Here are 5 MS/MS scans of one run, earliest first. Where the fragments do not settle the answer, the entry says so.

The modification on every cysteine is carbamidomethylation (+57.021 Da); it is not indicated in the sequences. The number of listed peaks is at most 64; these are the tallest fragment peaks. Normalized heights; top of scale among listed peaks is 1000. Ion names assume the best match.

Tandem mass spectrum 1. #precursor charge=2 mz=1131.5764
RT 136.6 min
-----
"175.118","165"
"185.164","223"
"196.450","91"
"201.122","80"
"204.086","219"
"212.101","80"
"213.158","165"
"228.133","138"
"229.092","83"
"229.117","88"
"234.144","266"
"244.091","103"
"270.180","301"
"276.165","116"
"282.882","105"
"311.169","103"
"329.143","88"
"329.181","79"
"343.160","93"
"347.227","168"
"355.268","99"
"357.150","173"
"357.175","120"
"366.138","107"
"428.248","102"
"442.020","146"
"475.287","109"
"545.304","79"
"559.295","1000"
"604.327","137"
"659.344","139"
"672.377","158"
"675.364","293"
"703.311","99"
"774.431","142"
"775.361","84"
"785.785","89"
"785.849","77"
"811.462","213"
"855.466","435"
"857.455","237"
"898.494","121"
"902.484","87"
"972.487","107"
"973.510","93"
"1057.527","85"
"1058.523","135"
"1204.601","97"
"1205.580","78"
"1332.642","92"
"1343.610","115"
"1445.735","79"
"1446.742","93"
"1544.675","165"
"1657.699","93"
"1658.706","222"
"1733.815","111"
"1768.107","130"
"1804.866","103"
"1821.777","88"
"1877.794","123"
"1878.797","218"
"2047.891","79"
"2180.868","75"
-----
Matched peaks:
201.122: y2-NH3+
229.092: b2+
329.181: y3-NH3+
357.150: b3+
545.304: y5+
659.344: y6+
703.311: b6+
855.466: y8+
1057.527: b9+
1058.523: b9+ M+1
1204.601: b10+
1332.642: y12+
1445.735: y13+
1446.742: y13+ M+1
Suggested sequence: NNQFQALLQFSDPVNAQQAK picked at isotope +1
Conf.: 0.99
Mods: none
Cleavages seen: 10 of 19
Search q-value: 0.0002
Residues whose order the peaks leave open: F4-A6, S11-D12, P13-V14, A16-K20

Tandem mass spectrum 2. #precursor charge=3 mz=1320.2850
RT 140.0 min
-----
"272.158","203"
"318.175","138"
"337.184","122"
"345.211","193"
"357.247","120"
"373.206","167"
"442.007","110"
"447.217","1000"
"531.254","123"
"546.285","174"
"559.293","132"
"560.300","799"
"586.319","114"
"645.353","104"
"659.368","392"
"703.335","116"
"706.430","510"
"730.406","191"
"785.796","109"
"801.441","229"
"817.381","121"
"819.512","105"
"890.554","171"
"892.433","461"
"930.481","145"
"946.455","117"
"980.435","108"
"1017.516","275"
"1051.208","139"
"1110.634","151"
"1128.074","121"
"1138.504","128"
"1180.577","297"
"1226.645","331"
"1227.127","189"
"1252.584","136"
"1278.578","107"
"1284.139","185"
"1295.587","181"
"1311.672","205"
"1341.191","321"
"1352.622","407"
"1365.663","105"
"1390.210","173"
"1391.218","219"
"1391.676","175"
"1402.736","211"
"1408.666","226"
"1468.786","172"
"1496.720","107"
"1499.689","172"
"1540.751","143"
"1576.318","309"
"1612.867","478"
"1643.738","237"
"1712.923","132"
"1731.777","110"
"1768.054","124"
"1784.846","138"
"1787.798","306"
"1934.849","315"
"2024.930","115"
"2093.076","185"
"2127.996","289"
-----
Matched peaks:
337.184: b4-H2O+
447.217: y4+
560.300: y5+
659.368: y6+
703.335: b8+
730.406: y7+
801.441: y8+
817.381: b10+
930.481: y9+
980.435: b11+
1017.516: y10+
1138.504: b13+
1180.577: y11+
1278.578: y12-NH3+
1295.587: y12+
1352.622: y13+
1499.689: y14+
1643.738: y16+
1787.798: y18+
1934.849: y19+
2024.930: b21+
Suggested sequence: APSVYGGAGGYGTRISQSQ[Deamidated]SVFGSGSFGDYSEAAVIGNEK
Conf.: 0.30
Next best: APSVYGGAGGYGTRISQ[Deamidated]SQSVFGSGSFGDYSEAAVIGNEK (confidence 0.30); APSVYGGAGGYGTRISQSQSVFGSGSFGDYSEAAVIGNEK picked at isotope +1 (confidence 0.25)

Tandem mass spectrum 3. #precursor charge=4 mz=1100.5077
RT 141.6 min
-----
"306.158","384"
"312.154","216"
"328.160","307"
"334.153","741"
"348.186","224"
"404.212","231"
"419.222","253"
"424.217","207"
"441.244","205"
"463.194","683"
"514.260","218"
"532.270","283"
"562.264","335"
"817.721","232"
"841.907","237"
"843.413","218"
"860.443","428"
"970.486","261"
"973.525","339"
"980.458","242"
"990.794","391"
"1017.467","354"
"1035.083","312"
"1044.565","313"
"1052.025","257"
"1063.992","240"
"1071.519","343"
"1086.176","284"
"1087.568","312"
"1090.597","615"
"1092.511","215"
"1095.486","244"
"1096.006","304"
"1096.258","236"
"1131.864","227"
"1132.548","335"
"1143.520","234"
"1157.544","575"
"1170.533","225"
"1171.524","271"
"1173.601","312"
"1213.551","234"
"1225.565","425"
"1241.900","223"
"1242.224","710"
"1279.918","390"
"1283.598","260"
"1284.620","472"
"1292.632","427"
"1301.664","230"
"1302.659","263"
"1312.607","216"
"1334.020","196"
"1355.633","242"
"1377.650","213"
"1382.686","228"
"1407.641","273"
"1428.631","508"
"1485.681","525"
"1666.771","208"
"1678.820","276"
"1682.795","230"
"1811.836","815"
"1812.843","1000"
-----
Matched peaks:
306.158: a2+
334.153: b2+
348.186: y4+
419.222: y5+
463.194: b3+
562.264: b4+
817.721: y22+++
970.486: y17++
990.794: y27+++
1071.519: y19++
1096.006: p-NH3++++
1096.258: p-NH3++++ M+1
1143.520: b9+
1157.544: y21++
1241.900: y34+++
1312.607: y36+++
1355.633: y37+++
1377.650: y25-H2O++
1428.631: b12+
1485.681: y27++
Suggested sequence: FWEVISDEHGIDPTGTYHGDSDLQLDRINVYYNEASGGK picked at isotope +1
Conf.: 0.85
Next best: another sequence or form (confidence 0.15)
Mods: none
Cleavages seen: 12 of 38
Residues whose order the peaks leave open: F1-W2, S6-H9, G10-D12, P13-Y17, G19-D20, S21-D22, L23-E34, S36-K39

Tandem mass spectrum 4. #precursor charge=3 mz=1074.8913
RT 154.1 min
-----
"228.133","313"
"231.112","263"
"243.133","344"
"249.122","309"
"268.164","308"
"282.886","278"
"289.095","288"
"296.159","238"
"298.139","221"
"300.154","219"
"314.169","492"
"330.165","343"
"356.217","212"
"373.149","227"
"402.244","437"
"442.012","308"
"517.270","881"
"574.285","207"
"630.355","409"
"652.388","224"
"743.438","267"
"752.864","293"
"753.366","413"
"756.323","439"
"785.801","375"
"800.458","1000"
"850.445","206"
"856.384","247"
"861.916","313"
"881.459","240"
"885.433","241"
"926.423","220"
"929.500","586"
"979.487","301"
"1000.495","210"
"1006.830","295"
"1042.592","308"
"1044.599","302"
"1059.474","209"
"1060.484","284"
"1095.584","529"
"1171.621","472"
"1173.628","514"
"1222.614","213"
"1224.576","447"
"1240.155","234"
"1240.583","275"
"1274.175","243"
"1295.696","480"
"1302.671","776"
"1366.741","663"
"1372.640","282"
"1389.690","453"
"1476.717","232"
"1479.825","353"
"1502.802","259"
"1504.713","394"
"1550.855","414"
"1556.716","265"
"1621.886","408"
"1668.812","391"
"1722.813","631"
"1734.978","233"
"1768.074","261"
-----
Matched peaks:
296.159: ELA-H2O internal
300.154: LEG internal
314.169: ELA internal
330.165: b3+
356.217: LEL internal
402.244: y3+
517.270: y4+
630.355: y5+
743.438: y6+
752.864: b13++
753.366: b13++ M+1
800.458: y7+
850.445: y15-NH3++
929.500: y8+
1042.592: y9+
1171.621: y10+
1173.628: b10+
1302.671: y11+
1389.690: b12+
1476.717: a13+
1502.802: y13+
1504.713: b13+
Suggested sequence: SLELAINRFESEDLTSIMELEGLLDINR picked at isotope +2
Conf.: 0.99
Mods: none
Cleavages seen: 14 of 27
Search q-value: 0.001
Residues whose order the peaks leave open: S1-E3, L4-E10, S11-E12, L14-T15, S16-I17, I26-R28

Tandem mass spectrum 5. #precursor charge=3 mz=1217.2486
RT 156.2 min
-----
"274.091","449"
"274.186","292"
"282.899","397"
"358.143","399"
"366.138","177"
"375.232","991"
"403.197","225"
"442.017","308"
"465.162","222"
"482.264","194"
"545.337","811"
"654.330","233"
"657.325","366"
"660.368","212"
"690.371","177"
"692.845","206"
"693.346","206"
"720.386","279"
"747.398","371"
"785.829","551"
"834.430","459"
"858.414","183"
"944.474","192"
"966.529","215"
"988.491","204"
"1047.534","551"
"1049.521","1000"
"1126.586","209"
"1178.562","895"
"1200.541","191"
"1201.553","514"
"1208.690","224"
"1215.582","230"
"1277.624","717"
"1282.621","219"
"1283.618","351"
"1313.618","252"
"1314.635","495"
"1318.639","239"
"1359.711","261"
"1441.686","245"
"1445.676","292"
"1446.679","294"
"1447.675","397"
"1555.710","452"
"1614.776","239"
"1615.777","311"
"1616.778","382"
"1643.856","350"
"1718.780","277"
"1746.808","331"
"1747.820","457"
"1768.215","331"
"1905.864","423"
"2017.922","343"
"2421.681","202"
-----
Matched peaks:
274.186: y2+
375.232: y3+
403.197: b4-H2O+
465.162: GEYD internal
545.337: y5+
660.368: y6+
747.398: y7+
834.430: y8+
944.474: y9-H2O+
1049.521: y10+
1178.562: y11+
1277.624: y12+
1313.618: b12+
1555.710: y14+
1718.780: y15+
2017.922: y18+
Suggested sequence: FATTPTMSTYLVAFVIGEYDYVESQSSDGITVR picked at isotope +2
Conf.: 0.90
Mods: none
Cleavages seen: 13 of 32
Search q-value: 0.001
Residues whose order the peaks leave open: F1-V12, A13-V15, I16-E18, D20-Y21, S24-Q25, G29-I30, V32-R33

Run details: Organism(s): Sparus aurata. Gilthead seabream were exposed to mild and more intense levels of different stressors (overcrowding, repeated net-handling, hypoxia) in triplicate tanks, with four fish per tank sampled. Skin mucus proteomes were profiled by shotgun proteomics to find minimally invasive stress biomarkers and stress-related pathway changes. The sample: material: skin mucus; treatment: hypoxia. Peptides were generated by digestion with trypsin. The measurements were made on Q Exactive.